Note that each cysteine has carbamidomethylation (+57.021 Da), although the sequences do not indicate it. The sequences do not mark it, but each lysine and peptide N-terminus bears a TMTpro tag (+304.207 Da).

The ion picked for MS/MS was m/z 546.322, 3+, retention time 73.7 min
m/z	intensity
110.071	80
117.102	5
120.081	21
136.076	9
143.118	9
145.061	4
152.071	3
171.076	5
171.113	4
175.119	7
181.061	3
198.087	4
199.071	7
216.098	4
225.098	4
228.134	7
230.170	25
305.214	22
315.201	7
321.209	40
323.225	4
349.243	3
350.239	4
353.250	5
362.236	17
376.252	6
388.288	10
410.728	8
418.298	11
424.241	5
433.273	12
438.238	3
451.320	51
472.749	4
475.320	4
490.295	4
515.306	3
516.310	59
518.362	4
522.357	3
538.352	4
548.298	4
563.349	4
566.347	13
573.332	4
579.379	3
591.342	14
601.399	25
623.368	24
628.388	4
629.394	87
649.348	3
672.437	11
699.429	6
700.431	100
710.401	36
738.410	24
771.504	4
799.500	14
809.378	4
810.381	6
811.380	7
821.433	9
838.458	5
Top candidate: GPGLAVQSGDK
Assignment confidence: near certain, 99%
Chemical formula: C59[13C]14H123N15[15N]4O22
Explained intensity: 57%
Cleavages seen: 9 of 10
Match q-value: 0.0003
Source protein: RNA-binding protein 14 (RBM14, Q96PK6)
Protein positions: 154-164
Peak annotations: GL-28 internal = 143.118; SG internal = 145.061; GL internal = 171.113; QS-18 internal = 198.087; QS internal = 216.098; VQ internal = 228.134; intact tag = 305.214; b1 = 362.236; y5-18^2 = 410.728; y1 = 451.320; b3 = 516.310; y2 = 566.347; a4 = 601.399; y3 = 623.368; b4 = 629.394; a5 = 672.437; b5 = 700.431; y4 = 710.401; a6 = 771.504; b6 = 799.500; y5-17 = 821.433; y5 = 838.458

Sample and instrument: The sample is from Homo sapiens. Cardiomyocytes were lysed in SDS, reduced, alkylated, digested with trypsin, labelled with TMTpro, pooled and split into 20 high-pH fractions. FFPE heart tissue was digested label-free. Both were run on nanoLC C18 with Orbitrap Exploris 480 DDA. The proteins underwent trypsin digestion. Instrument: Orbitrap Exploris 480, HCD.